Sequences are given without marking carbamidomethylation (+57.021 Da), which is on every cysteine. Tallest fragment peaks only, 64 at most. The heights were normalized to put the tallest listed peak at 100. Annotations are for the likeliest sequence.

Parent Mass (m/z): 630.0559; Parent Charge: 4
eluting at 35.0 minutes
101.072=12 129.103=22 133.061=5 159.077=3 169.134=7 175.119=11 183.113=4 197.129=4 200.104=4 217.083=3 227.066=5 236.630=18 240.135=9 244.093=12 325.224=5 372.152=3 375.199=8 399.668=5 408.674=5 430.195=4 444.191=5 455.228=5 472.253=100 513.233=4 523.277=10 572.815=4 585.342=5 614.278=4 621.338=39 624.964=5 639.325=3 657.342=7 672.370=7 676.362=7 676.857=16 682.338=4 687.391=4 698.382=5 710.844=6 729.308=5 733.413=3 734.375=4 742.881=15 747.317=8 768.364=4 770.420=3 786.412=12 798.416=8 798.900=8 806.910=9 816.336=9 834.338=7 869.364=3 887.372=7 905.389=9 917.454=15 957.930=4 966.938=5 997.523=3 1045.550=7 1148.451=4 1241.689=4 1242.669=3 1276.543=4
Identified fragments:
y1	175.12
y3	375.20
y4	472.25
y4^2+	236.63
y5	585.34
y6	672.37
y7	786.41
y8	917.45
y9	1045.55
y9^2+	523.28
y10^2+	572.82
y11^2+	621.34
y13^2+	742.88
y14^2+	806.91
b7	747.32
b8	834.34
b9	905.39
b12	1276.54
b18^2+	966.94
y4-17	455.23
y12-18^2+	676.36
y12-17^2+	676.86
y13-17^2+	734.38
b2-18	240.14
b5-18	513.23
b6-18	614.28
b7-18	729.31
b8-18	816.34
b8-18^2+	408.67
b9-18	887.37
b9-18^2+	444.19
b18-18^2+	957.93
internal SA	159.08
internal PV-28	169.13
internal PV	197.13
internal AQ	200.10
internal SE	217.08
internal QD	244.09
internal PVK	325.22
internal QDQ	372.15
internal PVKMNS	657.34
Imm-Q	101.07
Candidate: EKGSETDSAQDQPVKMNSLPAER (99%)
Mass error: +5.2 ppm
Intensity explained: 79%
Cleavages seen: 14 of 22
Protein's organism: Homo sapiens
Precursor neutral mass: 2516.194 Da
Residues the ladder does not order: E1-D7, D11-Q12, A21-E22

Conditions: Organism(s): Homo sapiens. Recorded for this sample: extract: whole proteome; method: triplex SILAC (light/medium/heavy), basic reversed-phase fractionation, Q Exactive; silac mix: light DMSO, medium lenalidomide 1 uM, heavy lenalidomide 10 uM; fraction: 12. Protease for the digest: trypsin. Ions fragmented via HCD.